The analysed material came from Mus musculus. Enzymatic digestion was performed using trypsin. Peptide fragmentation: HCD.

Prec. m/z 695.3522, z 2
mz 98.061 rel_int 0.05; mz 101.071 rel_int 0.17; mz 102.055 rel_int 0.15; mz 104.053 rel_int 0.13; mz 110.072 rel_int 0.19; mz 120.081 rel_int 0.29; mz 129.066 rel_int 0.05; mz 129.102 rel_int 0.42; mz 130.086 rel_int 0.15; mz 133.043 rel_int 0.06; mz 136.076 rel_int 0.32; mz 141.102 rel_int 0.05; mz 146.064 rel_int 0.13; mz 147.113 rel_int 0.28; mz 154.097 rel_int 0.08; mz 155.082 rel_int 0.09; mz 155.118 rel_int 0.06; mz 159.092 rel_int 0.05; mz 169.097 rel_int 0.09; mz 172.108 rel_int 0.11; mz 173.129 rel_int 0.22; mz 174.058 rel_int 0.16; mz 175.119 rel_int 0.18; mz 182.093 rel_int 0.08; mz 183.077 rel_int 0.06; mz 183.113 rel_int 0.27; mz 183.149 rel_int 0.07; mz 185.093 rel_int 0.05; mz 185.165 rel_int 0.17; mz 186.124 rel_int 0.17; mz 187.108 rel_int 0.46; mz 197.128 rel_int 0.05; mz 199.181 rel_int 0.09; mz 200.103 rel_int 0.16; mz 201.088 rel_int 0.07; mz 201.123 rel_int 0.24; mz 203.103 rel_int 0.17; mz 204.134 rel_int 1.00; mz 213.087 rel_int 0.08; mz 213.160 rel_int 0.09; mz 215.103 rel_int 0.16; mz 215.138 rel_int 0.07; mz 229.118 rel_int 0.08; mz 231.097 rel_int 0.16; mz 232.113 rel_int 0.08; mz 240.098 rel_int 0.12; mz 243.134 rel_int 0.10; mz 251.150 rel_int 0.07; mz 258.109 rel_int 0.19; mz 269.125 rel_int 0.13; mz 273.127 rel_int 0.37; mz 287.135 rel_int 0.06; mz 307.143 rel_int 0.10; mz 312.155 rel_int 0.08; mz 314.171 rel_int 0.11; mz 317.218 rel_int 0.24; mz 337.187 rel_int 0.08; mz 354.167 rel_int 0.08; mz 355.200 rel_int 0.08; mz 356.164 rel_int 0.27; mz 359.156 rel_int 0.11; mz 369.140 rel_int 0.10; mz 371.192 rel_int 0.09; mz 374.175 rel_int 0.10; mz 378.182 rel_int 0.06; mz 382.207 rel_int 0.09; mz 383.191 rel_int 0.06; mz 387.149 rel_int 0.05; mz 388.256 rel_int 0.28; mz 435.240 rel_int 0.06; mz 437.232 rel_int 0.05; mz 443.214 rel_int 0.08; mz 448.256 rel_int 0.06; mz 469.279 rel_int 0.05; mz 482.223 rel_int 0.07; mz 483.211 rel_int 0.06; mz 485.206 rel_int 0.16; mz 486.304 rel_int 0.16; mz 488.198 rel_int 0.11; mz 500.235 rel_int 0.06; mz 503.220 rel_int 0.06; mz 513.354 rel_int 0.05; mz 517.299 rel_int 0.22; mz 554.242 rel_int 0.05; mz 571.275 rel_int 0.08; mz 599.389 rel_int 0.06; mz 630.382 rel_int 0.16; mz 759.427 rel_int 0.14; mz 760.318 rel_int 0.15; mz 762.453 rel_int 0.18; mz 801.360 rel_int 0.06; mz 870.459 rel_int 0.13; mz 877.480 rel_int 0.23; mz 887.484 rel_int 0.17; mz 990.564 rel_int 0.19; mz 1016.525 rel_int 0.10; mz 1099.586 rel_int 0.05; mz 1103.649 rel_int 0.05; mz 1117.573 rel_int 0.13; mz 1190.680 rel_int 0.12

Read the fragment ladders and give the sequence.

The neutral mass calculated from the precursor m/z 695.3522 and charge 2+ is 1388.690 Da.

y ladder, read from the C-terminal end, beginning with water plus a proton (19.018):
y1 147.113: +128.095 = K
y2 204.134: +57.021 = G
y3 317.218: +113.084 = L/I
y4 388.256: +71.038 = A
y5 517.299: +129.043 = E
y6 630.382: +113.083 = L/I
y7 759.427: +129.045 = E
y8 887.484: +128.057 = Q
y9 1016.525: +129.041 = E
y10 1117.573: +101.048 = T
What remains between the final y ion and the whole peptide (MH+)? 272.12 = an unread stretch

The b ions, taken from the N-terminus, build up from a proton (1.007):
b1 174.058: +173.051 = M with the terminal +42.01
b2 273.127: +99.069 = V
b3 374.175: +101.048 = T
b4 503.220: +129.045 = E
b6 760.318: +257.098 = a gap consistent with A + W, or C(+57.02) + P, or E + Q

Answer: the peptide is [Acetyl]-MVTEQEIEAIGK, with calculated mass 1388.686 Da. The masses do not tell L from I, so that choice is not read from the ladders.

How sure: very high
Fragment annotation: 147.113: y1 +K; 204.134: y2 +G; 317.218: y3 +I; 388.256: y4 +A; 517.299: y5 +E; 630.382: y6 +I; 759.427: y7 +E; 887.484: y8 +Q; 1016.525: y9 +E; 1117.573: y10 +T; 174.058: b1 +[Acetyl]-M; 273.127: b2 +V; 374.175: b3 +T; 503.220: b4 +E; 760.318: b6 +QE; 129.102: y1-H2O; 130.086: y1-NH3; 186.124: y2-H2O; 187.108: y2-NH3; 870.459: y8-NH3; 435.240: y8-H2O²⁺; 356.164: b3-H2O; 485.206: b4-H2O; 146.064: a1; 314.171: int(IEA); 359.156: int(TEQ); 369.140: int(EQE-H2O); 371.192: int(QEI); 387.149: int(EQE); 443.214: int(EIEA); 488.198: int(TEQE); 500.235: int(EQEI); 101.071: Imm-Q; 102.055: Imm-E; 104.053: Imm-M